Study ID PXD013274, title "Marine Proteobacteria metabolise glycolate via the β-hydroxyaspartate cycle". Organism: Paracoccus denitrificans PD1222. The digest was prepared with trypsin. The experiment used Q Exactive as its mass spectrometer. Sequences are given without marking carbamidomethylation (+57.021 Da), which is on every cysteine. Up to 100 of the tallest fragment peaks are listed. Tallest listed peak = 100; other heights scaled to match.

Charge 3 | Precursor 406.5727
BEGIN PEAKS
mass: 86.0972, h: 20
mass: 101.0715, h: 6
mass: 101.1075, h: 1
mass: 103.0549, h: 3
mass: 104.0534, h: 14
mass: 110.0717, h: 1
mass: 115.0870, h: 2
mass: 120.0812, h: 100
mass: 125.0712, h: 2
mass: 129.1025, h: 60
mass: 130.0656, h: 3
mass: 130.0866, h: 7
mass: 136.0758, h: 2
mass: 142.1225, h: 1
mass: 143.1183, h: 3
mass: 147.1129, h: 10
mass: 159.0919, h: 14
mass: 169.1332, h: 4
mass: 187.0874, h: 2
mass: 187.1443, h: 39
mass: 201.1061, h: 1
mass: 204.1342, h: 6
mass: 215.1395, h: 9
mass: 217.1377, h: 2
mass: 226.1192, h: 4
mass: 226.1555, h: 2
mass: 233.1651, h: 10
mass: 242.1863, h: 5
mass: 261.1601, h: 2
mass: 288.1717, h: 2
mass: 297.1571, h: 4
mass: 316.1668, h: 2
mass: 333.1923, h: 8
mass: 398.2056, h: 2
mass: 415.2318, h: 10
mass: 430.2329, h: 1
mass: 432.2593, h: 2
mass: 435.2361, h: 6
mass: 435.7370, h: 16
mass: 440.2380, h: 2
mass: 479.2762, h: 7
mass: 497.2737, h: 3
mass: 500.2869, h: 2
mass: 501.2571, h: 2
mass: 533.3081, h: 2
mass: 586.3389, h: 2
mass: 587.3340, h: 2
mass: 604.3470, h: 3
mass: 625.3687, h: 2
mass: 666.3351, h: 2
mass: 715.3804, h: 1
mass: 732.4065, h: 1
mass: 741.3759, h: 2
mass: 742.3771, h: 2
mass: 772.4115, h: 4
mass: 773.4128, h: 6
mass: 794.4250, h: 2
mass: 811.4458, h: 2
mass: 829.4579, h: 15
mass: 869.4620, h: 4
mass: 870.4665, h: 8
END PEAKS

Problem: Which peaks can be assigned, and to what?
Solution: 147.1129 y1 +K, 333.1923 y2 +W, 432.2593 y3 +V, 533.3081 y4 +T, 604.3470 y5 +A, 732.4065 y6 +Q, 829.4579 y7 +P, 415.2318 y7++, 479.2762 y8++ +K, 261.1601 b2 +FL, 129.1025 y1-H2O, 130.0866 y1-NH3, 316.1668 y2-NH3, 586.3389 y5-H2O, 715.3804 y6-NH3, 811.4458 y7-H2O, 233.1651 a2, 226.1192 int. PQ, 226.1555 int. KP, 242.1863 int. LK, 297.1571 int. PQA, 398.2056 int. PQAT, 497.2737 int. PQATV, 86.0972 imm. L/I, 101.0715 imm. Q, 101.1075 imm. K, 120.0812 imm. F, 159.0919 imm. W

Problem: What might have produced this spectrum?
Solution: FLKPQATVWK, probability 99%

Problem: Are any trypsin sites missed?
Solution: No, none.

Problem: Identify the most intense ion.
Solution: The peak at m/z 120.0812 comes from imm. F, that is, the immonium ion of phenylalanine.